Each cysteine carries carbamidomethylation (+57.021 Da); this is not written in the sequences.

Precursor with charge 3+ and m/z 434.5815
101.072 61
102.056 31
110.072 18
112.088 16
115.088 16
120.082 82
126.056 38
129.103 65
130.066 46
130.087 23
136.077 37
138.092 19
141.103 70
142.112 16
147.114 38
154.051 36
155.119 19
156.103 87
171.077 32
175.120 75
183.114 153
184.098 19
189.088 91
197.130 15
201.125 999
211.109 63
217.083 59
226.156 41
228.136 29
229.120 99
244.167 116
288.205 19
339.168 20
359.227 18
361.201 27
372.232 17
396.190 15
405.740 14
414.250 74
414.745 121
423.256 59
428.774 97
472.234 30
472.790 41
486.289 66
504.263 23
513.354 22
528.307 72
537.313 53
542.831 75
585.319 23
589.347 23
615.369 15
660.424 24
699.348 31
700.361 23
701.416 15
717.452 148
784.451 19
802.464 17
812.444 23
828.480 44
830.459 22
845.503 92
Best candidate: DIEVQGFRIPK
How sure: 99%
Error: +6.7 ppm | Intensity explained: 61% | Bonds covered: 8 of 10 | Stretches of unproven order: D1-I2, R8-I9
Peak annotations: y1 = 147.114 | y2 = 244.167 | y4 = 513.354 | y5 = 660.424 | y6 = 717.452 | y6^2 = 359.227 | y7 = 845.503 | y7^2 = 423.256 | y8^2 = 472.790 | y9^2 = 537.313 | b2 = 229.120 | y1-H2O = 129.103 | y1-NH3 = 130.087 | y2-H2O = 226.156 | y7-NH3 = 828.480 | y7-NH3^2 = 414.745 | y9-H2O^2 = 528.307 | b2-H2O = 211.109 | a2 = 201.125 | internal-VQ = 228.136 | internal-GFR = 361.201 | immonium Q = 101.072 | immonium E = 102.056 | immonium R-NH3 = 112.088 | immonium F = 120.082

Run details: The origin of the sample is Homo sapiens. The sample: method: Q Exactive, LC-MS/MS. Peptides were produced with trypsin as the protease. Spectra were acquired by HCD fragmentation.